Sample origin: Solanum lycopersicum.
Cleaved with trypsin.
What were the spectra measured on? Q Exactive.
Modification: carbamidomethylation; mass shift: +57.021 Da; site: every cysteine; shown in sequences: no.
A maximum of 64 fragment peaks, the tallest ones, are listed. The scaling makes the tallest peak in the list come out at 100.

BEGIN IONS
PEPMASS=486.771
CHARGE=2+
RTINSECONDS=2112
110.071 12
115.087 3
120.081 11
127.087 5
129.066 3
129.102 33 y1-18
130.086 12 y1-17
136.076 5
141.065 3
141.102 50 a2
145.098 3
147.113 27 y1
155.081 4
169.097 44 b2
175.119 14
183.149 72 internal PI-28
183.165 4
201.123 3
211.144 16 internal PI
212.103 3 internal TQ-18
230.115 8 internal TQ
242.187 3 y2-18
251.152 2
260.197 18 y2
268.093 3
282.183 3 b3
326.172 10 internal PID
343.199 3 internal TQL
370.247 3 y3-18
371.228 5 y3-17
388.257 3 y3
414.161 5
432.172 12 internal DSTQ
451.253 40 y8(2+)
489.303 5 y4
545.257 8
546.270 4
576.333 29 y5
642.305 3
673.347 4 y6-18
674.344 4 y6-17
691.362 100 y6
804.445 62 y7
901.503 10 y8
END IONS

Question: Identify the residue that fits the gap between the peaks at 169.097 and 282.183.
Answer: The two peaks differ by 113.086; this matches leucine or isoleucine (L/I), residue mass 113.084.

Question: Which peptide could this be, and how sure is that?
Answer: APIDSTQLK
Conf.: 0.99